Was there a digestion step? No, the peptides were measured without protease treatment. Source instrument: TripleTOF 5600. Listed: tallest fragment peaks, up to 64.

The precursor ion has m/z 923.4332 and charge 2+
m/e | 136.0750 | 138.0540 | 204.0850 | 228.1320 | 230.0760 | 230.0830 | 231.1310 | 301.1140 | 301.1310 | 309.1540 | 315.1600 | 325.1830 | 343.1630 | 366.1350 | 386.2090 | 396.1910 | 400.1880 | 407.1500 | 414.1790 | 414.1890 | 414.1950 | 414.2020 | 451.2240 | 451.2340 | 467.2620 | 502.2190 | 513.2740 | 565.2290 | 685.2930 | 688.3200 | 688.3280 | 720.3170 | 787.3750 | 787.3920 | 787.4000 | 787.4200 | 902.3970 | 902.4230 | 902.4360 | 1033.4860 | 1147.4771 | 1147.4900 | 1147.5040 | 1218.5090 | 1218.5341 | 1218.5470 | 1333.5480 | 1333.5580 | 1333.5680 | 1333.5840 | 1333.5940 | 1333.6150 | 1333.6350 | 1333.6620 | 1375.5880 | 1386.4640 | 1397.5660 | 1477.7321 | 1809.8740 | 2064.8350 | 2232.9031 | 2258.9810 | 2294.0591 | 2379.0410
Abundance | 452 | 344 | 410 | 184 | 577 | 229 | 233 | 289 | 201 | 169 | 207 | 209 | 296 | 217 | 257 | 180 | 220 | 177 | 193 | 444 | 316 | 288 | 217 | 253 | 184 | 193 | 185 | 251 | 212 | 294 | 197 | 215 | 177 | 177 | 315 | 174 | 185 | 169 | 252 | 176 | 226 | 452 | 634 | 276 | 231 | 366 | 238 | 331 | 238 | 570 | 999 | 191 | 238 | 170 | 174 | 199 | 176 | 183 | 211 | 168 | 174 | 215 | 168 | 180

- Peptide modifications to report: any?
  Negative.

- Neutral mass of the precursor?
  Neutral mass = 2 × (m/z − 1.00728) = 1844.852 Da.

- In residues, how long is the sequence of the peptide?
  The peptide has 17 residues.

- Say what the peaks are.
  {"y6": 688.3280, "y7 +V": 787.3920, "y8 +D": 902.4230, "y10 +NM": 1147.5040, "y11 +W": 1333.5840, "b3 +DGG": 230.0760, "b4 +I": 343.1630, "b5 +A": 414.1950, "b6 +V": 513.2740, "b5-18": 396.1910}

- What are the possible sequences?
  DGGIAVWNMDVSREEAP (99%)

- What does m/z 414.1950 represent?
  That's b5 at m/z 414.1950, in other words the first 5 residues (DGGIA), charge 1+.

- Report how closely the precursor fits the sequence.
  That is an error of +8.4 ppm, since the calculated m/z is 923.4254.

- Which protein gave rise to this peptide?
  WD repeat and FYVE domain-containing protein 1 (WDFY1, Q8IWB7), residues 263 to 279.

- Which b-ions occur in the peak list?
  b3, b4, b5 and b6.